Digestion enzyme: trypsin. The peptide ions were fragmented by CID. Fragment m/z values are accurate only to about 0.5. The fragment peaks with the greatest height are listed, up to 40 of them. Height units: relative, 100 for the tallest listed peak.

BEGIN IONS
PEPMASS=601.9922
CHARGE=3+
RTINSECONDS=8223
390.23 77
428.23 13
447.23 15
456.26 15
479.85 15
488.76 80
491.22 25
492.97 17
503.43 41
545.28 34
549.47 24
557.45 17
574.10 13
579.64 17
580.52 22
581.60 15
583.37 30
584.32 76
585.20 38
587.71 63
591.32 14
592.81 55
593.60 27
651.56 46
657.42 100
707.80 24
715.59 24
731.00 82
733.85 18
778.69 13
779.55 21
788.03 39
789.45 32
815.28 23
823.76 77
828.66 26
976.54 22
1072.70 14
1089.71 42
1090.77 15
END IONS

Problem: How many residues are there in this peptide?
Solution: It has 16 residues.

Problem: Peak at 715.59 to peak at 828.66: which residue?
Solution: The gap is 113.07, which matches leucine or isoleucine (L/I), residue mass 113.08.

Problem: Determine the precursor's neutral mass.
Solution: Multiplying (m/z − 1.00728) by 3 gives a neutral mass of 1802.955 Da.

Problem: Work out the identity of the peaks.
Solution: y4 (390.23), b8-H2O++ (479.85), b8++ (488.76), b4 (491.22), y9++ (492.97), y5 (503.43), b9++ (545.28), y10++ or y15+++ (549.47), b11++ (651.56), y12++ (657.42), y7 (715.59), y13++ (731.00), y14++ (788.03), y15++ (823.76), y8 (828.66), b8 (976.54), b9 (1089.71), b9 M+1 (1090.77)

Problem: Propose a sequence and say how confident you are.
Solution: {"(carb)-DANFESLRLIVLGGEK": "85%"}

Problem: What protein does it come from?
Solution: Surfactin synthase subunit 2 (srfAB, Q04747), residues 1751 to 1766.

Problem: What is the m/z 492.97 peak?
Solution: What appears at m/z 492.97 is y9++, namely the last 9 residues (RLIVLGGEK), charge 2+.

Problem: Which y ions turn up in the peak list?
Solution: y4, y5, y7, y8, y9, y12, y13, y14 and y15.

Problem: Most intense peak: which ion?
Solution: m/z 657.42 is identified as y12++, representing the last 12 residues (ESLRLIVLGGEK), charge 2+.